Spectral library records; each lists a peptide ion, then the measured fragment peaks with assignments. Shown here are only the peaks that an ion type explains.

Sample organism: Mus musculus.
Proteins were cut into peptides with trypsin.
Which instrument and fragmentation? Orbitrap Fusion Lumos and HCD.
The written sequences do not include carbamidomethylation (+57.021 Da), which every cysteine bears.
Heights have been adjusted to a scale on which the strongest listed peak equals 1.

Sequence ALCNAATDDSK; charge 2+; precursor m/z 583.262
981.395 0.649 = y9
821.365 0.554 = y8
707.321 0.458 = y7
636.284 0.840 = y6
565.240 0.205 = y5
491.197 0.278 = y9^2
275.081 0.220 = int CN
234.143 0.575 = y2
185.128 0.310 = b2
157.133 1.000 = a2
147.112 0.550 = y1
133.042 0.585 = imm(C(cam))
130.086 0.186 = y1-17
129.101 0.393 = y1-18
Reliability: very high, 99%

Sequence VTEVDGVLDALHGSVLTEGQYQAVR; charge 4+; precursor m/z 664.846
1051.518 0.122 = y9
950.468 0.210 = y8
821.425 0.619 = y7
804.399 0.153 = y7-17
764.401 0.230 = y6
700.348 0.096 = b7
688.347 0.112 = b14-18^2
636.345 1.000 = y5
601.285 0.085 = b6
583.270 0.090 = b6-18
473.282 0.548 = y4
456.254 0.083 = y4-17
429.233 0.088 = b4
401.237 0.083 = a4
345.223 0.359 = y3
330.165 0.218 = b3
318.677 0.098 = y5^2
312.154 0.262 = b3-18
292.128 0.084 = int QY
274.186 0.107 = y2
272.122 0.100 = int VDG
231.096 0.234 = int TE
203.102 0.108 = int TE-28
201.122 0.382 = b2
186.086 0.159 = int GQ
183.112 0.278 = b2-18
175.118 0.221 = y1
173.127 0.259 = a2
136.075 0.317 = imm(Y)
Reliability: very high, 99%